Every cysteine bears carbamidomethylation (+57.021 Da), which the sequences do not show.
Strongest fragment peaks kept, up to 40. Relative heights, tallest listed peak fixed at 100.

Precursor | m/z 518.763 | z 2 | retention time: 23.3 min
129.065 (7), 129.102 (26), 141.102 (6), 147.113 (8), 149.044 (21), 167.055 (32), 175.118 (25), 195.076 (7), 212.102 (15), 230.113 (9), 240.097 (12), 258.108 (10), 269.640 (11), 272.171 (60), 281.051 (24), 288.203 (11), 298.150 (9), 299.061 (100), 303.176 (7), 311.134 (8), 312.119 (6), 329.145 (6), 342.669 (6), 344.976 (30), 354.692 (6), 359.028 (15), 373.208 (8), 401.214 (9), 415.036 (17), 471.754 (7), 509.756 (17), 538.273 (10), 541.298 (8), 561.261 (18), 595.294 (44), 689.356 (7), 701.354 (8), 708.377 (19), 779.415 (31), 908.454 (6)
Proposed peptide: QEALGHEPR (prob. 99%)
Calculated monoisotopic mass: 1035.5098 Da
Intensity explained: 44%
Backbone bonds with an ion: 8 of 8
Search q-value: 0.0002
Protein's organism: Homo sapiens
Neutral mass: 1035.511 Da
Order not fixed by the main ion series: none
Fragment matches:
129.065 7 n/a
129.102 26 n/a
141.102 6 n/a
147.113 8 n/a
149.044 21 n/a
167.055 32 n/a
175.118 25 y1
195.076 7 n/a
212.102 15 n/a
230.113 9 a2
240.097 12 b2-H2O
258.108 10 b2
269.640 11 y4++
272.171 60 y2
281.051 24 n/a
288.203 11 n/a
298.150 9 y5++
299.061 100 n/a
303.176 7 n/a
311.134 8 b3-H2O
312.119 6 b3-NH3
329.145 6 b3
342.669 6 n/a
344.976 30 n/a
354.692 6 y6++
359.028 15 n/a
373.208 8 n/a
401.214 9 y3
415.036 17 n/a
471.754 7 n/a
509.756 17 p-H2O++
538.273 10 y4
541.298 8 n/a
561.261 18 n/a
595.294 44 y5
689.356 7 n/a
701.354 8 n/a
708.377 19 y6
779.415 31 y7
908.454 6 y8

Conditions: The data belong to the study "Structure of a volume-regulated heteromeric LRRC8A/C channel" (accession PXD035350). Species listed for the study: Homo sapiens and Mus musculus. The protein sample was treated with trypsin for digestion. Mass spectrometer: Orbitrap Exploris 480.